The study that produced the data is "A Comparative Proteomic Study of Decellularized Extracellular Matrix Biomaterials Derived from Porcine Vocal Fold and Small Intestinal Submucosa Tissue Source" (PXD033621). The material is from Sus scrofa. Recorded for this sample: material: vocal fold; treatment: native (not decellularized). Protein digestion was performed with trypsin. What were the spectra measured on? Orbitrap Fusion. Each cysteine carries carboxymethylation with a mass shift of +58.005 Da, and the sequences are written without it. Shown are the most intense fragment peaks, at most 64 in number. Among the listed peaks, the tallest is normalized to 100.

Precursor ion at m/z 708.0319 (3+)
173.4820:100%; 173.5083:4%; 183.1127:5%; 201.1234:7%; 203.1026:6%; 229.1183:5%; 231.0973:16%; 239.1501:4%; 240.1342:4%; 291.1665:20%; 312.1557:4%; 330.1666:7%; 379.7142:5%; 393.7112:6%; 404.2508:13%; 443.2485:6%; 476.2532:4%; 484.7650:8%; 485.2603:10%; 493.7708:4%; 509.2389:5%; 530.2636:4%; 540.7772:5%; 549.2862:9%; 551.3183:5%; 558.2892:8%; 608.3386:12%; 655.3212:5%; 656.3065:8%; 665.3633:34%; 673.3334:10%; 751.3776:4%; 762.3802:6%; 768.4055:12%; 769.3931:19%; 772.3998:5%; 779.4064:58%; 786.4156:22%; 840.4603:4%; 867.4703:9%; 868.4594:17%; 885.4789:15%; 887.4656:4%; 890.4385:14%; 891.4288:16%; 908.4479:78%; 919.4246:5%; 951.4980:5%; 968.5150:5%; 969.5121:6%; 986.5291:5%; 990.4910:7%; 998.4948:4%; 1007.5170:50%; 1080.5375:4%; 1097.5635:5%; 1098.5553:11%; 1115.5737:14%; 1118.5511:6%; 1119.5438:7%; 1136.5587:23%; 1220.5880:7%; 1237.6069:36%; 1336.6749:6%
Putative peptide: QKGPDFLVTEVENGGFLGSK 99%
PTMs: none | Chemical formula: C95H148N24O31 | Theoretical neutral mass: 2121.0742 Da | Explained intensity: 80% | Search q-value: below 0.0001
Assignments:
  908.4479 y9
  779.4064 y8
  1007.5170 y10
  1237.6069 y12
  665.3633 y7
  1136.5587 y11
  786.4156 b7
  291.1665 y3
  769.3931 b7-NH3
  868.4594 b8-NH3
  891.4288 y9-NH3
  231.0973 internal TE
  885.4789 b8
  1115.5737 b10
  890.4385 y9-H2O
  404.2508 y4
  608.3386 y6
  768.4055 b7-H2O
  1098.5553 b10-NH3
  673.3334 b6
  485.2603 b9-NH3(2+)
  867.4703 b8-H2O
  549.2862 b10-H2O(2+)
  656.3065 b6-NH3
  558.2892 b10(2+)
  484.7650 b9-H2O(2+)
  990.4910 y10-NH3
  1220.5880 y12-NH3
  330.1666 internal VTE
  201.1234 internal VT
  969.5121 b9-NH3
  393.7112 b7(2+)
  762.3802 y8-NH3
  1118.5511 y11-H2O
  443.2485 b8(2+)
  203.1026 internal TE-CO
  1336.6749 y13
  509.2389 b5-NH3
  968.5150 b9-H2O
  1097.5635 b10-H2O
  229.1183 internal EV
  551.3183 y5
  183.1127 internal VT-H2O
  655.3212 b6-H2O
  986.5291 b9
  240.1342 b2-NH3
  239.1501 b2-H2O
  493.7708 b9(2+)
  312.1557 internal VTE-H2O